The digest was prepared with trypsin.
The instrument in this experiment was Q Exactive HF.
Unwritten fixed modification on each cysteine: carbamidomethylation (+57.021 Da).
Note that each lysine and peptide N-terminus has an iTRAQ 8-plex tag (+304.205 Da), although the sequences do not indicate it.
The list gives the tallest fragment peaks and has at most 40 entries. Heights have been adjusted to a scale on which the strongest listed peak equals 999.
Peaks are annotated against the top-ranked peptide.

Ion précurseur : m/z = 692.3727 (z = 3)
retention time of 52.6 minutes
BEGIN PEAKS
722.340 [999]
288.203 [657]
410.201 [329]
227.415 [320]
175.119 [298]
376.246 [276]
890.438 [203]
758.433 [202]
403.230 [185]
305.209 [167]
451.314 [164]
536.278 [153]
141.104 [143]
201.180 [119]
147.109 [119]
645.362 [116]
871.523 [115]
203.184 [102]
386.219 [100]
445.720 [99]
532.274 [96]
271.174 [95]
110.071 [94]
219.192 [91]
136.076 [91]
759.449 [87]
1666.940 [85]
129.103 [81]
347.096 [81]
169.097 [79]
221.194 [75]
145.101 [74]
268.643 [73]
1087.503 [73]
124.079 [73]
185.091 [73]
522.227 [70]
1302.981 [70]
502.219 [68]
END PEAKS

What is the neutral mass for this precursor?
2074.096 Da. Working: subtract the proton mass 1.00728 from the m/z, then multiply by 3.

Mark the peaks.
175.119 y1 +R, 288.203 y2 +L, 403.230 y3 +N[Deamidated], 532.274 y4 +E, 645.362 y5 +L, 758.433 y6 +L, 871.523 y7 +I, 376.246 b1 +A, 536.278 b2 +C, 722.340 b4 +AD, 890.438 b6 +PA, 271.174 y2-NH3, 1087.503 b9-H2O, 141.104 int PA-CO, 169.097 int PA

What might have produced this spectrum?
ACADPAAGSVILLEN[Deamidated]LR
Assignment confidence: confident